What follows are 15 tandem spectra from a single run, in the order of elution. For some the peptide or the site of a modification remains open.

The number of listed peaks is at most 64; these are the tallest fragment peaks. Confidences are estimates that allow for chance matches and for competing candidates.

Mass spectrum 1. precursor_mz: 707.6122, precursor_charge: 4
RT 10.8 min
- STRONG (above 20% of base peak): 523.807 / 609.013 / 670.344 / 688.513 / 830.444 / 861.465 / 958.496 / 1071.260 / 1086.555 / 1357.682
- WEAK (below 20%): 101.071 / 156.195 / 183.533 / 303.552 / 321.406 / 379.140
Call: ARPVTQAHPPSSQQQQQQGGLQTAQR
Confidence: 0.60
Fragment ions:
| m/z | ion |
|---|---|
| 861.465 | b8 |
| 1357.682 | b13 |
| 958.496 | y9 |
| 830.444 | y8 |
| 1086.555 | y10 |
| 670.344 | b13-H2O^2 |
| 101.071 | Imm-Q |

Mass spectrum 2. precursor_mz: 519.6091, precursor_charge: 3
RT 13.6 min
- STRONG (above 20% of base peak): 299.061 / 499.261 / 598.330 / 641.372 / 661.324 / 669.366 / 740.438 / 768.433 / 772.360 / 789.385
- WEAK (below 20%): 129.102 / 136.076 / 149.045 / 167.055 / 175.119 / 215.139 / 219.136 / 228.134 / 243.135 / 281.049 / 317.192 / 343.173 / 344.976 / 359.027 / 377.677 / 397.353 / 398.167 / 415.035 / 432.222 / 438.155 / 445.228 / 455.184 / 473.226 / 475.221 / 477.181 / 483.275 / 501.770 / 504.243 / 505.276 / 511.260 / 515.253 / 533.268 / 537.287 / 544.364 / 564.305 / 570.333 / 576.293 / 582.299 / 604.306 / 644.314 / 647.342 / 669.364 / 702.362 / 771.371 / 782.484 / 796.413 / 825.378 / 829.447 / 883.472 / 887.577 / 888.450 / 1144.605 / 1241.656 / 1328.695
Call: RADVGVAVQGATDAAR
Confidence: 0.99
Fragment ions:
| m/z | ion |
|---|---|
| 669.366 | b7 |
| 661.324 | y7 |
| 598.330 | b6 |
| 789.385 | y8 |
| 641.372 | a7 |
| 768.433 | b8 |
| 772.360 | y8-NH3 |
| 740.438 | a8 |
| 499.261 | b5 |
| 570.333 | a6 |
| 604.306 | y6 |
| 533.268 | y5 |
| 317.192 | y3 |
| 771.371 | y8-H2O |
| 888.450 | y9 |
| 175.119 | y1 |
| 432.222 | y4 |
| 515.253 | y5-H2O |
| 343.173 | b3 |
| 228.134 | internal VQ |

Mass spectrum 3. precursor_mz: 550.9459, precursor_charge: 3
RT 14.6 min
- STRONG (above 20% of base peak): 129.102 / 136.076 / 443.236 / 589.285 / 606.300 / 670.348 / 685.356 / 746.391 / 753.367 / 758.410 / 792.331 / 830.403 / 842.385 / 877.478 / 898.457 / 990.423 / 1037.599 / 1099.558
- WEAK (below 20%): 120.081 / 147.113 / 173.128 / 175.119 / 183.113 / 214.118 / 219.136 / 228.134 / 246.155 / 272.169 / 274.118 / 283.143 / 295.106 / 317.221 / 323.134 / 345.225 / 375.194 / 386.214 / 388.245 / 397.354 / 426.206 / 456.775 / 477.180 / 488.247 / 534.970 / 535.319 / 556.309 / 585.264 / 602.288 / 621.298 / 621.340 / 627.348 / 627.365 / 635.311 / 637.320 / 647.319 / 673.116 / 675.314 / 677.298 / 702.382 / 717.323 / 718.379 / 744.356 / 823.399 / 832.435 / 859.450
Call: AAAPKSSGVEFYGPNR
Confidence: 0.90
Fragment ions:
| m/z | ion |
|---|---|
| 606.300 | y5 |
| 443.236 | y4 |
| 898.457 | b10 |
| 753.367 | y6 |
| 670.348 | b8 |
| 136.076 | Imm-Y |
| 175.119 | y1 |
| 120.081 | Imm-F |
| 556.309 | internal PKSSGV |
| 386.214 | y3 |
| 426.206 | y4-NH3 |
| 214.118 | b3 |

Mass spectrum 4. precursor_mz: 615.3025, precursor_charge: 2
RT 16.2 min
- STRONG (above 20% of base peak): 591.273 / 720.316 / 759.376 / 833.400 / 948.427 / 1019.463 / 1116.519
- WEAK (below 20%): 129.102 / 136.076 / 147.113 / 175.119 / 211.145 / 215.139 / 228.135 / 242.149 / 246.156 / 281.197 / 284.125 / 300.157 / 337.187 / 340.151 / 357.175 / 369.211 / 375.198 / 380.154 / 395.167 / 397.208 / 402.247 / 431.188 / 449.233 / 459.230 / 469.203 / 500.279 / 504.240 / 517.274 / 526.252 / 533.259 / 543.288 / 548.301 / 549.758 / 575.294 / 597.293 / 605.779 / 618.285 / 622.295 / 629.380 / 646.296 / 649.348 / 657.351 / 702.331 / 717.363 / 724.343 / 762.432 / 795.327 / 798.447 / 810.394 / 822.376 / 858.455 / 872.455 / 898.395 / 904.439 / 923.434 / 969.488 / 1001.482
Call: LPADLESEEAR
Confidence: 0.99
Fragment ions:
| m/z | ion |
|---|---|
| 1019.463 | y9 |
| 948.427 | y8 |
| 833.400 | y7 |
| 1116.519 | y10 |
| 720.316 | y6 |
| 591.273 | y5 |
| 284.125 | internal PAD |
| 397.208 | b4 |
| 175.119 | y1 |
| 246.156 | y2 |
| 526.252 | internal PADLE |
| 369.211 | a4 |
| 549.758 | y10-H2O^2 |
| 211.145 | b2 |
| 375.198 | y3 |
| 504.240 | y4 |
| 300.157 | internal ADL |

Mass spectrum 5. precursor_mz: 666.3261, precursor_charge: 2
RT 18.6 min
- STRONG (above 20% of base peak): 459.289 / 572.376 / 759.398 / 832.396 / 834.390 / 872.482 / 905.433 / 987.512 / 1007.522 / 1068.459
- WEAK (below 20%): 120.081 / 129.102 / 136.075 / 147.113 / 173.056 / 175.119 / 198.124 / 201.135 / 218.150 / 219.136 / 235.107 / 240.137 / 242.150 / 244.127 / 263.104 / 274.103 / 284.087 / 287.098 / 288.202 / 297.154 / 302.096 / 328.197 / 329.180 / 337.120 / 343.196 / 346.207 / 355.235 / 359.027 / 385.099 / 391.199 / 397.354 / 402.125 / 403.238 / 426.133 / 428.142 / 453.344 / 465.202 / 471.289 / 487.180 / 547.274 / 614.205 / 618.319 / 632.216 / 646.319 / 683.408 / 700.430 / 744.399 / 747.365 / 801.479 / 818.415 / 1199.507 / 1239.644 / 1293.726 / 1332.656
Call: (ac)-SGDNDTQLIQAK
Confidence: 0.99
Fragment ions:
| m/z | ion |
|---|---|
| 459.289 | y4 |
| 572.376 | y5 |
| 801.479 | y7 |
| 346.207 | y3 |
| 328.197 | y3-H2O |
| 614.205 | b6-H2O |
| 700.430 | y6 |
| 683.408 | y6-NH3 |
| 329.180 | y3-NH3 |
| 632.216 | b6 |
| 129.102 | y1-H2O |
| 218.150 | y2 |
| 355.235 | internal QLI |
| 147.113 | y1 |
| 343.196 | internal TQL |
| 302.096 | b3 |
| 402.125 | internal GDND |
| 284.087 | b3-H2O |
| 287.098 | internal GDN |
| 274.103 | a3 |

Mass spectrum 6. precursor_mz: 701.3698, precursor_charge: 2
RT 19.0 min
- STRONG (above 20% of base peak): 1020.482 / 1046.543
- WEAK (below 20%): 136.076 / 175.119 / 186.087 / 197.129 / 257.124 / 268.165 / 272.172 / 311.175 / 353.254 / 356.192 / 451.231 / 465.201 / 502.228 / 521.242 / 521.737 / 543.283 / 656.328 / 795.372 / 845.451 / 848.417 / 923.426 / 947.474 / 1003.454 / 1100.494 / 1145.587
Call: GQAVVVTEVAEGSR
Confidence: 0.90
Fragment ions:
| m/z | ion |
|---|---|
| 1046.543 | y10 |
| 947.474 | y9 |
| 848.417 | y8 |
| 356.192 | b4 |
| 175.119 | y1 |
| 257.124 | b3 |
| 186.087 | b2 |
| 502.228 | y5-NH3 |

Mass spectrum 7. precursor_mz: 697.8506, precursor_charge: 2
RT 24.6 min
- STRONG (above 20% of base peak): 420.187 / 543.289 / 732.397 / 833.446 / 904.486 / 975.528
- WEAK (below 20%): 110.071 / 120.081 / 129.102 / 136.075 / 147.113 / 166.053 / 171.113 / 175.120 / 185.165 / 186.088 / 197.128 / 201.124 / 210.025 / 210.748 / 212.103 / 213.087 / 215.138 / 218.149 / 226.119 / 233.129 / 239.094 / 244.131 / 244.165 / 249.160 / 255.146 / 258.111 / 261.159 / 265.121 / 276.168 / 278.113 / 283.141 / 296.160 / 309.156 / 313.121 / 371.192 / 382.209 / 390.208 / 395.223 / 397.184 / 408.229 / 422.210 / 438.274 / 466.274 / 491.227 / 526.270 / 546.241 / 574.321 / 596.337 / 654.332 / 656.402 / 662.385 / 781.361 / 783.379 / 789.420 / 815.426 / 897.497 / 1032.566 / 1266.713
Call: (pyro)-QPGPGAATSAALGGTR
Confidence: 0.90
Fragment ions:
| m/z | ion |
|---|---|
| 904.486 | y10 |
| 833.446 | y9 |
| 420.187 | b5 |
| 732.397 | y8 |
| 975.528 | y11 |
| 815.426 | y9-H2O |
| 491.227 | b6 |
| 574.321 | y6 |
| 390.208 | y4 |
| 175.120 | y1 |
| 283.141 | internal GPGA |
| 212.103 | internal GPG |
| 408.229 | y9-H2O^2 |
| 226.119 | internal PGA |
| 171.113 | internal LG |
| 276.168 | y2 |
| 309.156 | internal PGPG |
| 244.131 | internal AAT |

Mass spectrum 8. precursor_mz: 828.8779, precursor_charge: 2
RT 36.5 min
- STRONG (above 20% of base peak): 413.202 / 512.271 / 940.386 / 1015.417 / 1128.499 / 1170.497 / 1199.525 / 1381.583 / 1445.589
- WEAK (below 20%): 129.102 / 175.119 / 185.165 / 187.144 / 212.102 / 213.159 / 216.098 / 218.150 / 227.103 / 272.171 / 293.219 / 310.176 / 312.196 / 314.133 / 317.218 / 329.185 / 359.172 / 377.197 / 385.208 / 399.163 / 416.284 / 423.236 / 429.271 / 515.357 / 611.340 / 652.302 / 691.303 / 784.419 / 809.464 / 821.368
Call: TLNEAIGEYSSDAMR
Confidence: 0.90
Fragment ions:
| m/z | ion |
|---|---|
| 1015.417 | y9 |
| 940.386 | y8-H2O |
| 1128.499 | y10 |
| 175.119 | y1 |
| 377.197 | y3 |
| 187.144 | a2 |
| 329.185 | b3 |

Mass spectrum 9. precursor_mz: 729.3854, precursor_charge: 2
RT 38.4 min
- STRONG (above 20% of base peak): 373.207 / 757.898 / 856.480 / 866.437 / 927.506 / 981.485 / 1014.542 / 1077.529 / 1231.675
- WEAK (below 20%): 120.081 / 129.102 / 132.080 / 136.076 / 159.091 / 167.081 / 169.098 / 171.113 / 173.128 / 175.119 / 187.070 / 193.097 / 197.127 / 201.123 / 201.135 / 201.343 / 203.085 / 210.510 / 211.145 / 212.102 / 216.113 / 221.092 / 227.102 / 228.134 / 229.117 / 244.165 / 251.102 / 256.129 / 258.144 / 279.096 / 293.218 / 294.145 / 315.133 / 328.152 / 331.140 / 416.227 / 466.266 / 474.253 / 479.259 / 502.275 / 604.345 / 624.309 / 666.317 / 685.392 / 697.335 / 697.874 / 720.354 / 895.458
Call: LSGWSAPATLTPEK
Confidence: 0.99
Fragment ions:
| m/z | ion |
|---|---|
| 856.480 | y8 |
| 1014.542 | y10 |
| 927.506 | y9 |
| 373.207 | y3 |
| 474.253 | y4 |
| 159.091 | Imm-W |
| 201.123 | b2 |
| 129.102 | y1-H2O |
| 256.129 | internal SAP |
| 331.140 | internal SGW |
| 328.152 | internal TPE |
| 173.128 | a2 |
| 258.144 | b3 |

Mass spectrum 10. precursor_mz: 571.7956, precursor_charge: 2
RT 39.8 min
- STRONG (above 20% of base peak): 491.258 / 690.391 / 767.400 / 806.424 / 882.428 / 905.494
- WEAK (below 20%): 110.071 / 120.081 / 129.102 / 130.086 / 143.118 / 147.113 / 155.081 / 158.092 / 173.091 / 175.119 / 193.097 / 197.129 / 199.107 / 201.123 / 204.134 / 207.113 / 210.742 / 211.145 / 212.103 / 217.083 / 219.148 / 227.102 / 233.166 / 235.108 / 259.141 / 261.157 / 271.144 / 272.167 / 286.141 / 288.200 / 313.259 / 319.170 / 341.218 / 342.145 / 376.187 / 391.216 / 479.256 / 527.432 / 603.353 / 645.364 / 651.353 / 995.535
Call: FLDYLGSATR
Confidence: 0.99
Fragment ions:
| m/z | ion |
|---|---|
| 882.428 | y8 |
| 491.258 | y5 |
| 767.400 | y7 |
| 995.535 | y9 |
| 120.081 | Imm-F |
| 233.166 | a2 |
| 175.119 | y1 |
| 376.187 | b3 |
| 259.141 | y2-NH3 |
| 158.092 | y1-NH3 |
| 261.157 | b2 |
| 155.081 | internal AT-H2O |
| 173.091 | internal AT |

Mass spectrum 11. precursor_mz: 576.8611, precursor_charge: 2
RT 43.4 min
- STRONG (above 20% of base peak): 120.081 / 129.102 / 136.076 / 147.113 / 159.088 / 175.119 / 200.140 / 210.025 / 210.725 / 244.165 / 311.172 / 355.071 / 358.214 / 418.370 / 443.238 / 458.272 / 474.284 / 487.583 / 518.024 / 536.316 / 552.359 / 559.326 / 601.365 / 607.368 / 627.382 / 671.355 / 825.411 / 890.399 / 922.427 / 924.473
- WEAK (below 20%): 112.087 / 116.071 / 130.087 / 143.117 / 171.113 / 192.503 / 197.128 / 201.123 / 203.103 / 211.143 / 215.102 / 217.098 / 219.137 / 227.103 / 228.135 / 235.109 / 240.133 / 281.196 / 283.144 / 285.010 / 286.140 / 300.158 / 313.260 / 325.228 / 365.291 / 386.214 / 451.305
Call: KPVNLPFLPK
Confidence: 0.90
Fragment ions:
| m/z | ion |
|---|---|
| 244.165 | y2 |
| 601.365 | y5 |
| 120.081 | Imm-F |
| 129.102 | y1-H2O |
| 552.359 | b5 |
| 147.113 | y1 |
| 130.087 | y1-NH3 |
| 325.228 | b3 |

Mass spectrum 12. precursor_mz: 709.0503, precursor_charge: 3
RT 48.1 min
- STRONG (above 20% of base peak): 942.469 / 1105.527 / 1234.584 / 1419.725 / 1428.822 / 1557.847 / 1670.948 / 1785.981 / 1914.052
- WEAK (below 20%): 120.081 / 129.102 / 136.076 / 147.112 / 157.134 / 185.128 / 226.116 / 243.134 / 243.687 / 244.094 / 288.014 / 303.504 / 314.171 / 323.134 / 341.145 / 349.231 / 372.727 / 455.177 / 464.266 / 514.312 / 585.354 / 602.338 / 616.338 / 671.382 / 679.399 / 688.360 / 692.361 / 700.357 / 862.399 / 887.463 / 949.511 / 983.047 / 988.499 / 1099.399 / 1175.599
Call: NPQDIEAQTTALQIASLRR
Confidence: 0.90
Fragment ions:
| m/z | ion |
|---|---|
| 1785.981 | y16 |
| 1557.847 | y14 |
| 1670.948 | y15 |
| 1428.822 | y13 |
| 1914.052 | y17 |
| 679.399 | y12^2 |
| 349.231 | y6-H2O^2 |
| 585.354 | y5-NH3 |
| 514.312 | y4-NH3 |
| 341.145 | internal PQD |
| 323.134 | b3-NH3 |
| 226.116 | internal PQ |
| 244.094 | internal QD |
| 243.134 | internal IE |
Probable co-eluting peptide: ALEYYYQALER (2+, m/z 709.85): b2 185.128, b3 314.171, y5 616.338, y7 942.469, y8 1105.527

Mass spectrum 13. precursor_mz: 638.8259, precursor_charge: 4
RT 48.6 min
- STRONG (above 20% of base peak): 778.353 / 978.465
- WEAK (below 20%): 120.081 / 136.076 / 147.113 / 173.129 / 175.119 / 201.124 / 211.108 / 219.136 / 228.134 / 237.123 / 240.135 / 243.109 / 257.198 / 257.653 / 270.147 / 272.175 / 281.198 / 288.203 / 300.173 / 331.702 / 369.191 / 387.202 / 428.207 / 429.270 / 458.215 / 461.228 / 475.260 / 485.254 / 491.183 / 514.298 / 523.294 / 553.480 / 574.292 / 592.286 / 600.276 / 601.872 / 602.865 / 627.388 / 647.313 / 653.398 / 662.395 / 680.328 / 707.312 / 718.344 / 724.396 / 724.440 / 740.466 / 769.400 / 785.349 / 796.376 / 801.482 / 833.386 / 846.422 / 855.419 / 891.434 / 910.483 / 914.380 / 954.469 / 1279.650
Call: LNQYLQTYDKAFIVHADNVGSR
Confidence: 0.90
Fragment ions:
| m/z | ion |
|---|---|
| 954.469 | y9 |
| 855.419 | y8 |
| 718.344 | y7 |
| 846.422 | y15^2 |
| 647.313 | y6 |
| 136.076 | Imm-Y |
| 175.119 | y1 |
| 428.207 | y8^2 |
| 120.081 | Imm-F |
| 211.108 | b2-NH3 |
| 228.134 | b2 |
Probable co-eluting peptide: LWSLADGSC(cam)LR (2+, m/z 639.32): y2 288.203, b2 300.173, b3 387.202, y5 592.286, y6 707.312, y7 778.353, y8 891.434, y9 978.465

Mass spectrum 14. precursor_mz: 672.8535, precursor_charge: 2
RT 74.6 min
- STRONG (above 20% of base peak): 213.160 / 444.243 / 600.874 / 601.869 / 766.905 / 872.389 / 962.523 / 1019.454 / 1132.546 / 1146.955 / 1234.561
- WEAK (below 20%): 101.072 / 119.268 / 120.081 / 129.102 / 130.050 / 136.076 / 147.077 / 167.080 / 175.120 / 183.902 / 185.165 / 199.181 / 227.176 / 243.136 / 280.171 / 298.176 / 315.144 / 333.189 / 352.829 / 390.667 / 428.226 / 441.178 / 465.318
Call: VLLFGGFYDTGR
Confidence: 0.90
Fragment ions:
| m/z | ion |
|---|---|
| 1019.454 | y9 |
| 872.389 | y8 |
| 1132.546 | y10 |
| 213.160 | b2 |
| 333.189 | y3 |
| 120.081 | Imm-F |
| 227.176 | internal LL |
| 185.165 | a2 |
| 175.120 | y1 |
| 199.181 | internal LL-CO |
| 136.076 | Imm-Y |

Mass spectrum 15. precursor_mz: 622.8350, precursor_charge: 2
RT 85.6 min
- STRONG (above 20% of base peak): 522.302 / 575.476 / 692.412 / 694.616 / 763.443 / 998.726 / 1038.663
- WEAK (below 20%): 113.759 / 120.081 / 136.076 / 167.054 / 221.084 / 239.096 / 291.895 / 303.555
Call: (pyro)-QELQAAVSFLR
Confidence: 0.90
Fragment ions:
| m/z | ion |
|---|---|
| 763.443 | y7 |
| 692.412 | y6 |
| 522.302 | y4 |
| 120.081 | Imm-F |

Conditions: Sample origin: Chlamydomonas reinhardtii. Conditions of this sample: material: cells, membrane-enriched pellet; treatment: control (UV-B blocked); time: 16 h; medium: High Salt Medium. Digested with trypsin. Run on Q Exactive HF.